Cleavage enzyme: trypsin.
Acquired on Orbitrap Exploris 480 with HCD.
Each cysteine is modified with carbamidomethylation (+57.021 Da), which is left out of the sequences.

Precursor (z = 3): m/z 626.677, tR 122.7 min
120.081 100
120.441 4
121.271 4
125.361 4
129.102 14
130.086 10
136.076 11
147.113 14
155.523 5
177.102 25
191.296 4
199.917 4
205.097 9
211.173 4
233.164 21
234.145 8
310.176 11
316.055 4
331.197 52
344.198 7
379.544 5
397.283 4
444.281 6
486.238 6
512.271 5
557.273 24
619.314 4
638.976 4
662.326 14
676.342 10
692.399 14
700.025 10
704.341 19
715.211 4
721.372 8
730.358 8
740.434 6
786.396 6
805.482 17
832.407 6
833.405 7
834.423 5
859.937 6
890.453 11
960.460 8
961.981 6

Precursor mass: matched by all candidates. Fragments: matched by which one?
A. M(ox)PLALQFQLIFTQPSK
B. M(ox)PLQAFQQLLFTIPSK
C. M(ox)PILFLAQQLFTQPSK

Candidate B. b and y ions matched in the spectrum: 3 for A, 11 for B and 3 for C.

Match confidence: 99%
Peak identities:
- Imm-F, 120.081
- y_3, 331.197
- b_5, 557.273
- b_6, 704.341
- y_7, 805.482
- y_1, 147.113
- y_6, 692.399
- y_1-18, 129.102
- y_1-17, 130.086
- y_2, 234.145
- b_8, 960.460
- b_7, 832.407
- y_4, 444.281
- b_4, 486.238